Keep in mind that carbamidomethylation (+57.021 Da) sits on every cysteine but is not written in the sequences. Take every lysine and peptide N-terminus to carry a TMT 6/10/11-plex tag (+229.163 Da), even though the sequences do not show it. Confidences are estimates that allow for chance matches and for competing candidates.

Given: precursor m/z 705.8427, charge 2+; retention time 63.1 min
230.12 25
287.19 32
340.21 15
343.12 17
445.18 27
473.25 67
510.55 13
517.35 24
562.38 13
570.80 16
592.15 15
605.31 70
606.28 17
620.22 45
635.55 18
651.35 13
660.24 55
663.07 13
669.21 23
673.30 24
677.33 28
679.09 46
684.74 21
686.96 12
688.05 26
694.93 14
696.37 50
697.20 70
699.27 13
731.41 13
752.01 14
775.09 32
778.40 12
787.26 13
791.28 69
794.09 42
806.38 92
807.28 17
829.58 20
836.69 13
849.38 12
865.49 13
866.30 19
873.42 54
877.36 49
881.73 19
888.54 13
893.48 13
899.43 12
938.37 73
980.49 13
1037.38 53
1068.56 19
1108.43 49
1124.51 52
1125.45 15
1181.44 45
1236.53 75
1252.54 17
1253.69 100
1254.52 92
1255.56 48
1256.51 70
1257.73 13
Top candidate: GWFGEACAQR (high)
Modified residues: only the fixed ones
Molecular formula: C59[13C]4H92N17[15N]O17S
Theoretical neutral mass: 1409.6713 Da
Precursor mass error: -0.3 ppm
Explained intensity: 41%
Backbone bonds with an ion: 9 of 9
From protein: Multiple epidermal growth factor-like domains protein 6 (MEGF6, O75095)
Location: 1122-1131
Taxon: Homo sapiens
Peak annotations:
* 605.31 = y5
* 791.28 = y7
* 938.37 = y8
* 1124.51 = y9
* 287.19 = b1
* 473.25 = b2
* 620.22 = b3
* 677.33 = b4
* 806.38 = b5
* 877.36 = b6
* 1037.38 = b7
* 1108.43 = b8
* 1236.53 = b9
* 445.18 = a2
* 778.40 = a5
* 849.38 = a6
* 606.28 = y5 isotope
* 807.28 = b5 isotope
* 1125.45 = y9 isotope

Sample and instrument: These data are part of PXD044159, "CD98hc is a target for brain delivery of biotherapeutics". The sample is from Homo sapiens. The digesting enzyme was trypsin. Precursors were fragmented using CID; instrument: Orbitrap Fusion. Expect fragment mass errors of up to 0.5 m/z.